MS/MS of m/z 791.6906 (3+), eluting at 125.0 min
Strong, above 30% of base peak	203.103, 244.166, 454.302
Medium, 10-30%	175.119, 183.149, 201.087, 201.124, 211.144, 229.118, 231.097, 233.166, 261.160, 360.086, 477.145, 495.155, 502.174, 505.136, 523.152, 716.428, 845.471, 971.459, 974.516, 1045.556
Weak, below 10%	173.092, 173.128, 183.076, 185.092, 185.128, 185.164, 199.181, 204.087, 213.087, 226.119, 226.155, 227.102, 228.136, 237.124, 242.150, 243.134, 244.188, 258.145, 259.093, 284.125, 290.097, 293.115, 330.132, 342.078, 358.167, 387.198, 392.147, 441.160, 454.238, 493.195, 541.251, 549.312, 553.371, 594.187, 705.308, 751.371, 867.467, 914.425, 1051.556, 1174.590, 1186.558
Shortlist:
1) C(+39.99)DTYATEFDLEAEEYVPLPK: 0.70
Peak labels: y2 244.166 | y4 454.302 | y5 553.371 | y6 716.428 | y7 845.471 | y8 974.516 | y9 1045.556 | y10 1174.590 | b3 360.086 | b4 523.152 | b5 594.187 | y2-18 226.155 | b3-18 342.078 | b4-18 505.136 | a4 495.155 | int. EAE 330.132 | int. EFD 392.147 | int. TEFD 493.195

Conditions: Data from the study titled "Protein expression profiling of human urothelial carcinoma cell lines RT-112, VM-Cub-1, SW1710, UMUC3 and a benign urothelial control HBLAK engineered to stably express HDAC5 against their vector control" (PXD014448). Sample: Homo sapiens. The study examines how stable lentiviral overexpression of HDAC5 changes the proteome of four urothelial carcinoma cell lines (RT112, VM-Cub-1, SW1710, UM-UC-3), each compared with its vector-only control. A benign immortalized urothelial cell line (HBLAK) with vector only was included as a non-cancerous reference. Sample details: strain: RT-112; material: cultured cells; genotype: empty vector control; health: urothelial carcinoma; medium: DMEM GlutaMAX with 10% fetal calf serum. Digested with trypsin. Setup: Q Exactive, HCD.